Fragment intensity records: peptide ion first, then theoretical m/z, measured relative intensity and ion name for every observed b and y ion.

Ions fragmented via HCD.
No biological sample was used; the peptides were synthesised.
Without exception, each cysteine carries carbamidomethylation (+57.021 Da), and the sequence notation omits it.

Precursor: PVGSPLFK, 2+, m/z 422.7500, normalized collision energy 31
m/z 147.113 intensidad 79 [y1],
m/z 197.128 intensidad 70 [b2],
m/z 254.150 intensidad 13 [b3],
m/z 294.181 intensidad 53 [y2],
m/z 341.182 intensidad 16 [b4],
m/z 407.265 intensidad 1 [y3],
m/z 438.235 intensidad 5 [b5],
m/z 504.318 intensidad 29 [y4],
m/z 551.319 intensidad 30 [b6],
m/z 591.350 intensidad 8 [y5],
m/z 648.372 intensidad 100 [y6],
m/z 747.440 intensidad 81 [y7]

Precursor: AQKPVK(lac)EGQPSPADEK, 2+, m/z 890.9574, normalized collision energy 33
m/z 147.113 intensidad 17 [y1],
m/z 200.103 intensidad 34 [b2],
m/z 276.155 intensidad 31 [y2],
m/z 391.182 intensidad 13 [y3],
m/z 559.272 intensidad 44 [y5],
m/z 724.435 intensidad 13 [b6],
m/z 727.362 intensidad 24 [y13²⁺],
m/z 743.357 intensidad 100 [y7],
m/z 791.410 intensidad 31 [y14²⁺],
m/z 928.437 intensidad 39 [y9],
m/z 1038.558 intensidad 28 [b9],
m/z 1057.480 intensidad 16 [y10],
m/z 1257.596 intensidad 26 [y11],
m/z 1453.717 intensidad 96 [y13]

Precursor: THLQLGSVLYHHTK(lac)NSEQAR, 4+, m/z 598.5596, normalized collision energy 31
m/z 175.119 intensidad 70 [y1],
m/z 239.114 intensidad 55 [b2],
m/z 246.156 intensidad 6 [y2],
m/z 252.132 intensidad 8 [y4²⁺],
m/z 325.685 intensidad 7 [b6²⁺],
m/z 352.198 intensidad 54 [b3],
m/z 352.670 intensidad 4 [y6²⁺],
m/z 369.201 intensidad 30 [b7²⁺],
m/z 374.215 intensidad 32 [y3],
m/z 417.228 intensidad 4 [b11³⁺],
m/z 418.735 intensidad 4 [b8²⁺],
m/z 452.728 intensidad 7 [y7²⁺],
m/z 480.257 intensidad 65 [b4],
m/z 481.564 intensidad 12 [y11³⁺],
m/z 496.597 intensidad 8 [b13³⁺],
m/z 503.252 intensidad 27 [y8²⁺],
m/z 503.257 intensidad 27 [y4],
m/z 519.259 intensidad 5 [y12³⁺],
m/z 552.281 intensidad 18 [y13³⁺],
m/z 571.781 intensidad 50 [y9²⁺],
m/z 581.292 intensidad 100 [y14³⁺],
m/z 590.289 intensidad 44 [y5],
m/z 600.299 intensidad 27 [y15³⁺],
m/z 601.316 intensidad 16 [b15³⁺],
m/z 640.311 intensidad 82 [y10²⁺],
m/z 650.362 intensidad 19 [b6],
m/z 673.341 intensidad 4 [b17³⁺],
m/z 693.867 intensidad 8 [b12²⁺],
m/z 704.332 intensidad 57 [y6],
m/z 718.375 intensidad 3 [y18³⁺],
m/z 721.842 intensidad 61 [y11²⁺],
m/z 737.394 intensidad 66 [b7],
m/z 778.384 intensidad 97 [y12²⁺],
m/z 827.918 intensidad 9 [y13²⁺],
m/z 836.462 intensidad 18 [b8],
m/z 844.449 intensidad 3 [b14²⁺],
m/z 871.434 intensidad 10 [y14²⁺],
m/z 899.945 intensidad 22 [y15²⁺],
m/z 949.547 intensidad 8 [b9],
m/z 956.487 intensidad 29 [y16²⁺],
m/z 1005.496 intensidad 20 [y8],
m/z 1112.610 intensidad 6 [b10],
m/z 1142.555 intensidad 29 [y9],
m/z 1249.669 intensidad 3 [b11],
m/z 1279.614 intensidad 5 [y10],
m/z 1442.677 intensidad 2 [y11],
m/z 1555.761 intensidad 3 [y12]

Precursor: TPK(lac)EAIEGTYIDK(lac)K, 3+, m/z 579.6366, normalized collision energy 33
m/z 147.113 intensidad 38 [y1],
m/z 199.108 intensidad 10 [b2],
m/z 300.155 intensidad 6 [b5²⁺],
m/z 347.229 intensidad 100 [y2],
m/z 369.705 intensidad 10 [y5²⁺],
m/z 399.224 intensidad 15 [b3],
m/z 462.256 intensidad 81 [y3],
m/z 500.253 intensidad 4 [b9²⁺],
m/z 528.266 intensidad 31 [b4],
m/z 575.340 intensidad 92 [y4],
m/z 599.304 intensidad 75 [b5],
m/z 712.388 intensidad 45 [b6],
m/z 738.403 intensidad 47 [y5],
m/z 839.451 intensidad 6 [y6],
m/z 841.430 intensidad 15 [b7],
m/z 896.472 intensidad 25 [y7],
m/z 898.452 intensidad 11 [b8],
m/z 999.499 intensidad 5 [b9],
m/z 1025.515 intensidad 8 [y8]

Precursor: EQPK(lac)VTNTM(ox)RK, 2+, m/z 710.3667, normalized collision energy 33
m/z 147.113 intensidad 20 [y1],
m/z 258.108 intensidad 29 [b2],
m/z 355.161 intensidad 100 [b3],
m/z 581.816 intensidad 28 [y9²⁺],
m/z 766.388 intensidad 25 [y6],
m/z 970.484 intensidad 3 [b8],
m/z 1065.572 intensidad 37 [y8],
m/z 1162.625 intensidad 30 [y9]

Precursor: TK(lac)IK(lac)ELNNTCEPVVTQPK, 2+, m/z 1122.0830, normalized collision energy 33
m/z 147.113 intensidad 15 [y1],
m/z 244.166 intensidad 43 [y2],
m/z 302.171 intensidad 100 [b2],
m/z 415.255 intensidad 35 [b3],
m/z 473.272 intensidad 15 [y4],
m/z 615.371 intensidad 21 [b4],
m/z 768.461 intensidad 40 [y7],
m/z 897.504 intensidad 11 [y8]

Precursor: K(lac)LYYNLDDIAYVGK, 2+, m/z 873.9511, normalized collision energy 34
m/z 147.113 intensidad 73 [y1],
m/z 204.134 intensidad 61 [y2],
m/z 303.203 intensidad 40 [y3],
m/z 314.207 intensidad 100 [b2],
m/z 466.266 intensidad 29 [y4],
m/z 477.271 intensidad 89 [b3],
m/z 537.303 intensidad 43 [y5],
m/z 650.387 intensidad 16 [y6],
m/z 880.441 intensidad 25 [y8],
m/z 1097.515 intensidad 58 [b8],
m/z 1107.568 intensidad 25 [y10],
m/z 1270.631 intensidad 42 [y11],
m/z 1433.695 intensidad 40 [y12]

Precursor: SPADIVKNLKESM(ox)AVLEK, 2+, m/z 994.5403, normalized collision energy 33
m/z 147.113 intensidad 24 [y1],
m/z 185.092 intensidad 49 [b2],
m/z 256.129 intensidad 100 [b3],
m/z 276.155 intensidad 25 [y2],
m/z 389.239 intensidad 22 [y3],
m/z 484.240 intensidad 73 [b5],
m/z 559.345 intensidad 64 [y5],
m/z 825.446 intensidad 14 [b8],
m/z 938.531 intensidad 10 [b9]

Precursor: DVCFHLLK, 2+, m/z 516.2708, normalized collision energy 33
m/z 147.113 intensidad 40 [y1],
m/z 215.103 intensidad 20 [b2],
m/z 260.197 intensidad 26 [y2],
m/z 373.281 intensidad 18 [y3],
m/z 375.133 intensidad 12 [b3],
m/z 409.223 intensidad 28 [y6²⁺],
m/z 458.757 intensidad 3 [y7²⁺],
m/z 510.340 intensidad 24 [y4],
m/z 657.408 intensidad 26 [y5],
m/z 659.261 intensidad 14 [b5],
m/z 772.345 intensidad 12 [b6],
m/z 817.439 intensidad 100 [y6],
m/z 885.429 intensidad 3 [b7],
m/z 916.507 intensidad 3 [y7]

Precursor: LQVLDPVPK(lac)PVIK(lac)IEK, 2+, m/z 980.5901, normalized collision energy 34
m/z 147.113 intensidad 7 [y1],
m/z 242.150 intensidad 100 [b2],
m/z 341.218 intensidad 46 [b3],
m/z 569.329 intensidad 8 [b5],
m/z 589.356 intensidad 12 [y4],
m/z 598.368 intensidad 15 [y9²⁺],
m/z 702.440 intensidad 8 [y5],
m/z 898.561 intensidad 54 [y7],
m/z 1195.730 intensidad 71 [y9],
m/z 1391.851 intensidad 39 [y11],
m/z 1506.878 intensidad 8 [y12],
m/z 1619.962 intensidad 4 [y13]

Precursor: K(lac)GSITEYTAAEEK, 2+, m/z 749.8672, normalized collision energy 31
m/z 147.113 intensidad 14 [y1],
m/z 258.145 intensidad 76 [b2],
m/z 276.155 intensidad 23 [y2],
m/z 345.177 intensidad 100 [b3],
m/z 405.198 intensidad 10 [y3],
m/z 406.195 intensidad 1 [y7²⁺],
m/z 458.261 intensidad 5 [b4],
m/z 476.235 intensidad 23 [y4],
m/z 476.735 intensidad 1 [b8²⁺],
m/z 512.253 intensidad 1 [b9²⁺],
m/z 521.240 intensidad 4 [y9²⁺],
m/z 547.272 intensidad 21 [y5],
m/z 559.309 intensidad 2 [b5],
m/z 612.293 intensidad 3 [b11²⁺],
m/z 621.298 intensidad 3 [y11²⁺],
m/z 648.320 intensidad 20 [y6],
m/z 688.351 intensidad 3 [b6],
m/z 811.383 intensidad 29 [y7],
m/z 851.415 intensidad 2 [b7],
m/z 940.426 intensidad 25 [y8],
m/z 952.462 intensidad 1 [b8],
m/z 1041.474 intensidad 72 [y9],
m/z 1094.536 intensidad 2 [b10],
m/z 1154.558 intensidad 22 [y10],
m/z 1223.579 intensidad 4 [b11],
m/z 1241.590 intensidad 21 [y11],
m/z 1298.611 intensidad 22 [y12]

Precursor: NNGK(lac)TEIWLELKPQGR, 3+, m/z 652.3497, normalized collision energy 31
m/z 175.119 intensidad 26 [y1],
m/z 229.093 intensidad 39 [b2],
m/z 232.140 intensidad 6 [y2],
m/z 286.115 intensidad 23 [b3],
m/z 294.143 intensidad 5 [b5²⁺],
m/z 349.719 intensidad 5 [y6²⁺],
m/z 360.199 intensidad 3 [y3],
m/z 457.252 intensidad 100 [y4],
m/z 470.782 intensidad 7 [y8²⁺],
m/z 486.231 intensidad 11 [b4],
m/z 508.246 intensidad 3 [b8²⁺],
m/z 563.822 intensidad 44 [y9²⁺],
m/z 585.347 intensidad 27 [y5],
m/z 620.364 intensidad 15 [y10²⁺],
m/z 684.885 intensidad 23 [y11²⁺],
m/z 698.431 intensidad 14 [y6],
m/z 735.409 intensidad 54 [y12²⁺],
m/z 827.473 intensidad 48 [y7],
m/z 835.467 intensidad 61 [y13²⁺],
m/z 862.454 intensidad 5 [b14²⁺],
m/z 863.978 intensidad 19 [y14²⁺],
m/z 920.999 intensidad 7 [y15²⁺],
m/z 940.557 intensidad 34 [y8],
m/z 1015.484 intensidad 3 [b8],
m/z 1126.637 intensidad 19 [y9],
m/z 1239.721 intensidad 6 [y10]

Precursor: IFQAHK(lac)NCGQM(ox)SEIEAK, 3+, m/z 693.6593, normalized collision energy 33
m/z 147.113 intensidad 64 [y1],
m/z 218.150 intensidad 100 [y2],
m/z 261.160 intensidad 43 [b2],
m/z 347.193 intensidad 62 [y3],
m/z 460.277 intensidad 42 [y4],
m/z 676.351 intensidad 89 [y6],
m/z 797.430 intensidad 33 [b6],
m/z 823.387 intensidad 56 [y7],
m/z 911.473 intensidad 39 [b7],
m/z 951.445 intensidad 34 [y8],
m/z 1008.467 intensidad 29 [y9]

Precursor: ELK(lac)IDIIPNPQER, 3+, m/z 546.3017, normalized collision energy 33
m/z 175.119 intensidad 8 [y1],
m/z 243.134 intensidad 2 [b2],
m/z 265.140 intensidad 6 [y4²⁺],
m/z 304.162 intensidad 2 [y2],
m/z 322.162 intensidad 1 [y5²⁺],
m/z 370.688 intensidad 17 [y6²⁺],
m/z 432.220 intensidad 2 [y3],
m/z 443.250 intensidad 19 [b3],
m/z 529.273 intensidad 54 [y4],
m/z 556.334 intensidad 5 [b4],
m/z 643.316 intensidad 13 [y5],
m/z 671.361 intensidad 17 [b5],
m/z 740.369 intensidad 100 [y6],
m/z 784.445 intensidad 10 [b6],
m/z 853.453 intensidad 1 [y7],
m/z 897.529 intensidad 1 [b7]